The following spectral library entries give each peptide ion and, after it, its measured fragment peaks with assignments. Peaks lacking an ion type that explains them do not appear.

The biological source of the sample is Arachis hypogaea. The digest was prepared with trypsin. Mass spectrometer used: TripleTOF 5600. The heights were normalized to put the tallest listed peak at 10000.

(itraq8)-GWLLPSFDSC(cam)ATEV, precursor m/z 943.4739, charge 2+
mass=229.121;height=3347[y(2)-H2O] mass=447.185;height=2113[internal PSFD]
mass=520.326;height=1853[a(2)] mass=548.314;height=2651[b(2)]
mass=661.394;height=6333[b(3)] mass=774.487;height=10000[b(4)]
mass=934.956;height=1813[prec-NH3++] mass=940.562;height=1093[b(6)-H2O]
mass=958.561;height=1455[b(6)] mass=1105.642;height=1442[b(7)]
mass=1220.643;height=4961[b(8)] mass=1307.698;height=1273[b(9)]
Confidence: very high, 99%

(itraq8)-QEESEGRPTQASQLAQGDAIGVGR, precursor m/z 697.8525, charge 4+
mass=175.117;height=5913[y(1)] mass=388.237;height=7806[y(4)]
mass=433.276;height=5725[b(1)] mass=501.315;height=5308[y(5)]
mass=562.318;height=5663[b(2)] mass=572.343;height=5902[y(6)]
mass=691.370;height=3742[b(3)] mass=744.406;height=7840[y(8)]
mass=872.455;height=7840[y(9)] mass=943.485;height=3551[y(10)]
mass=1446.701;height=5865[b(10)] mass=1517.772;height=6087[b(11)]
mass=1732.836;height=10000[b(13)]
Confidence: very high, 99%